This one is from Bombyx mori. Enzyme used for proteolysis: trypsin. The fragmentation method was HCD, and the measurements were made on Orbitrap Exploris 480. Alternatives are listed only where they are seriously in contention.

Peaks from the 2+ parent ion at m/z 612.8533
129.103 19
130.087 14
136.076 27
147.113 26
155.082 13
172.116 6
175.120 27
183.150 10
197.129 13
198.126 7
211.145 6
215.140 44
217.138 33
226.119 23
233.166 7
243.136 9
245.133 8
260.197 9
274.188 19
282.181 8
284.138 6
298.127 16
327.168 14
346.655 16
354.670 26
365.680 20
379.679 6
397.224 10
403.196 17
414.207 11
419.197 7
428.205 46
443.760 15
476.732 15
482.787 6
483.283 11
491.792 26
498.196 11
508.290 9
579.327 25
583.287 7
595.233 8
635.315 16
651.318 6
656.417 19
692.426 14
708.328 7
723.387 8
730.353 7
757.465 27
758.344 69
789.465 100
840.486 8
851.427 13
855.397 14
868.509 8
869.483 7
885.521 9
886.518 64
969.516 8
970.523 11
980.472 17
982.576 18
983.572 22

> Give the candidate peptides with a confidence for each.
ELPQTPWLIK, probability 0.99

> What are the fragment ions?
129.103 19 y1-H2O
130.087 14 y1-NH3
136.076 27 none
147.113 26 y1
155.082 13 none
172.116 6 none
175.120 27 none
183.150 10 none
197.129 13 none
198.126 7 none
211.145 6 none
215.140 44 a2
217.138 33 none
226.119 23 none
233.166 7 none
243.136 9 b2
245.133 8 none
260.197 9 y2
274.188 19 none
282.181 8 none
284.138 6 none
298.127 16 none
327.168 14 internal PQT
346.655 16 none
354.670 26 none
365.680 20 none
379.679 6 none
397.224 10 internal PWL
403.196 17 none
414.207 11 none
419.197 7 none
428.205 46 none
443.760 15 none
476.732 15 none
482.787 6 y8-H2O++
483.283 11 y8-NH3++
491.792 26 y8++
498.196 11 none
508.290 9 none
579.327 25 none
583.287 7 none
595.233 8 none
635.315 16 none
651.318 6 none
656.417 19 y5
692.426 14 none
708.328 7 none
723.387 8 internal PQTPWL
730.353 7 none
757.465 27 y6
758.344 69 none
789.465 100 none
840.486 8 none
851.427 13 none
855.397 14 none
868.509 8 none
869.483 7 none
885.521 9 y7
886.518 64 none
969.516 8 none
970.523 11 none
980.472 17 none
982.576 18 y8
983.572 22 y8 isotope